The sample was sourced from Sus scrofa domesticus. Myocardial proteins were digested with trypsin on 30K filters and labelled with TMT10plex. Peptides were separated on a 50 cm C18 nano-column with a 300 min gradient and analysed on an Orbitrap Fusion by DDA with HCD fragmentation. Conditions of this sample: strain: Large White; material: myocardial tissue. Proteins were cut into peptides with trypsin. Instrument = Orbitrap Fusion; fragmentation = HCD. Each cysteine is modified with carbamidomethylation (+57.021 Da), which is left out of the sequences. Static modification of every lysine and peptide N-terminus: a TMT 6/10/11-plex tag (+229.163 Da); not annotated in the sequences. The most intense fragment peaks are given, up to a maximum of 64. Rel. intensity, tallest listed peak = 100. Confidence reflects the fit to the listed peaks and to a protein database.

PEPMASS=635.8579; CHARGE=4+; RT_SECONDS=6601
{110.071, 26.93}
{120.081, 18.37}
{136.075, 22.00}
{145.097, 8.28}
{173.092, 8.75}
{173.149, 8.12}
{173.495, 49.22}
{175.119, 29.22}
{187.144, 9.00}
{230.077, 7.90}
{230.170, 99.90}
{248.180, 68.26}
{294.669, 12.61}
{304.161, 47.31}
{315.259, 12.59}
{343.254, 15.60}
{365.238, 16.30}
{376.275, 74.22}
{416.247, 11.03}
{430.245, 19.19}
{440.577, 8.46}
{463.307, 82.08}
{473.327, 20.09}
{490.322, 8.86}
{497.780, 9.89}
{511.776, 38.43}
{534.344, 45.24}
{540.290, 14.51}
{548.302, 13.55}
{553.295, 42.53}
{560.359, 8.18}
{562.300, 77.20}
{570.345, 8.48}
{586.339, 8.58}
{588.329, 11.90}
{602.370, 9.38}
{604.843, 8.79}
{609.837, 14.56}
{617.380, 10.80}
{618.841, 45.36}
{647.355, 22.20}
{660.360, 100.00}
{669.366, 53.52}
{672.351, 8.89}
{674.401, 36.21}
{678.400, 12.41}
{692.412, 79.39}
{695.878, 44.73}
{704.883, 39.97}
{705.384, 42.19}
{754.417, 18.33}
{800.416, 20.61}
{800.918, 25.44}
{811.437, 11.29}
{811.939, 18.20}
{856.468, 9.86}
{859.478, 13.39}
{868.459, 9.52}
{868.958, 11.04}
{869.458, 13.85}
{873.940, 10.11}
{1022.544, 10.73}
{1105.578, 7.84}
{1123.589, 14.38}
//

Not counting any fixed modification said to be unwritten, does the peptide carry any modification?
The answer is no.

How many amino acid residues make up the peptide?
Residue count: 20.

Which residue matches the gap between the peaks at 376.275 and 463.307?
Between the peaks lies a gap of 87.032, matching serine (S), for which the residue mass is 87.032.

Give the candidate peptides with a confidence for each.
RSDTGLYTITAVNNLGTASK (prob. 99%)

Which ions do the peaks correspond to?
136.075 imm(Y); 145.097 int TA-28; 173.092 int TA; 230.170 whole tag; 294.669 b3^2+; 376.275 y1; 430.245 b6^2+; 463.307 y2; 511.776 b7^2+; 534.344 y3; 553.295 b8-18^2+; 562.300 b8^2+; 588.329 b3; 609.837 b9-18^2+; 617.380 y4-18; 618.841 b9^2+; 660.360 b10-18^2+; 669.366 b10^2+; 672.351 b4-17; 674.401 y5-18; 692.412 y5; 695.878 b11-18^2+; 704.883 b11^2+; 705.384 b11^2+ iso1; 754.417 b12^2+; 811.437 b13^2+; 811.939 b13^2+ iso1; 859.478 b6; 868.459 b14^2+; 868.958 b14^2+ iso1; 869.458 b14^2+ iso2; 1022.544 b7; 1105.578 b8-18; 1123.589 b8

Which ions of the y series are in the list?
y1, y2, y3 and y5.

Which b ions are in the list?
b3, b6, b7, b8, b9, b10, b11, b12, b13 and b14.

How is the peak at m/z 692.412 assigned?
Peak at m/z 692.412, assigned y5: the last 5 residues (GTASK), charge 1+.

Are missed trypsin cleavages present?
The enzyme failed to cut after R1, giving a count of 1.